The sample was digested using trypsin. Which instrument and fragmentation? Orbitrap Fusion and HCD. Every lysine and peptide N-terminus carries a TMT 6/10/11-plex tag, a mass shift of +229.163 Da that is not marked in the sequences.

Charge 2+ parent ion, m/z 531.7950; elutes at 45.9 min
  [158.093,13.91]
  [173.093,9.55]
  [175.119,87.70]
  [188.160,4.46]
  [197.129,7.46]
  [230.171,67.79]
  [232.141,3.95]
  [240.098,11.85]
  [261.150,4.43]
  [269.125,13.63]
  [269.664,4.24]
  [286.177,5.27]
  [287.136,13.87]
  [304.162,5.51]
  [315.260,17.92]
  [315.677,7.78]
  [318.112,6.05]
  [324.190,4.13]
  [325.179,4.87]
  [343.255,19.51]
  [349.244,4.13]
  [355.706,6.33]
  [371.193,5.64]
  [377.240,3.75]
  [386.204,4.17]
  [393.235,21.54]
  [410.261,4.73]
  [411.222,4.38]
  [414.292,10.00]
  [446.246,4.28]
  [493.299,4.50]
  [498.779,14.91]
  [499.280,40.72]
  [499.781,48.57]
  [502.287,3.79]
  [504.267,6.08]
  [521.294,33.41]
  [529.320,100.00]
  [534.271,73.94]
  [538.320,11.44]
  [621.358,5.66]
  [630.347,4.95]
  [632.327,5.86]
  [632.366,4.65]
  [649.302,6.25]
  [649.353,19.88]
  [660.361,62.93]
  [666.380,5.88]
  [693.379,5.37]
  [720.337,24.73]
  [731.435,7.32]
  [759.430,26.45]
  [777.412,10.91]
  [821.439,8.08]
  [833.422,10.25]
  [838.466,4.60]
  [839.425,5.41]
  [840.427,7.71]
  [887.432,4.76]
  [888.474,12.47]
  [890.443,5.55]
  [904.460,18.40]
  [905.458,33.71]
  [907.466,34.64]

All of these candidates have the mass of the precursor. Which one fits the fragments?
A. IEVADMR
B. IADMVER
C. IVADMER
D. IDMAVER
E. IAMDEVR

Option B. Matched ions (b and y): 4 for A, 11 for B, 6 for C, 7 for D and 7 for E.

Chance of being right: 99%
Marked peaks: y1-NH3 = 158.093; y1 = 175.119; whole tag = 230.171; y2-NH3 = 287.136; y2 = 304.162; a1 = 315.260; int(ADM) = 318.112; b1 = 343.255; y3-NH3 = 386.204; b2 = 414.292; b3 = 529.320; y4 = 534.271; a4 = 632.366; y5 = 649.302; b4 = 660.361; y6 = 720.337; a5 = 731.435; b5 = 759.430; b6 = 888.474